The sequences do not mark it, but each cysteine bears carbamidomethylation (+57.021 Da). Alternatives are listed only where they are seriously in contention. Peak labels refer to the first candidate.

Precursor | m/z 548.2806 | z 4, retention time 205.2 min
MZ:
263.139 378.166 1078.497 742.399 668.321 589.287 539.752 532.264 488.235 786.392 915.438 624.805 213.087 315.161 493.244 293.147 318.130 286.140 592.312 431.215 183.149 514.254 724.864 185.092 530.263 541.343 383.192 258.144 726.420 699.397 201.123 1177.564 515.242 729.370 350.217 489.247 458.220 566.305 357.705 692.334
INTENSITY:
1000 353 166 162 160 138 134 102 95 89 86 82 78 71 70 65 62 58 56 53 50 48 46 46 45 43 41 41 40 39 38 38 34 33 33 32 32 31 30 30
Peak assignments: 493.244 y4, 592.312 y5 +V, 729.370 y6 +H, 786.392 y7 +G, 915.438 y8 +E, 458.220 y8(2+), 1078.497 y9 +Y, 539.752 y9(2+), 1177.564 y10 +V, 589.287 y10(2+), 624.805 y11(2+) +A, 668.321 y12(2+) +S, 724.864 y13(2+) +L, 318.130 b2 +(carb)-HH, 431.215 b3 +I, 532.264 b4 +T, 315.161 b5(2+) +P, 742.399 b6 +L, 514.254 b4-H2O, 201.123 int. LS, 258.144 int. SAV, 263.139 int. VY
Proposed peptide: (carb)-HHITPLLSAVYEGHVSCVK (99%)
PTMs: carbamylation on the N-terminus
Molecular formula: C97H152N28O28S
Error: -5.4 ppm
Explained intensity: 70%
Cleavages seen: 14 of 18
From protein: Myotrophin (MTPN, P58546)
Location: 67-85

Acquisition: Sample organism: Homo sapiens. Recorded for this sample: material: cell lysate tryptic digest; method: 1D RP UHPLC-MS/MS, 600 min gradient. Protein digestion was performed with trypsin. Precursor fragmentation: HCD.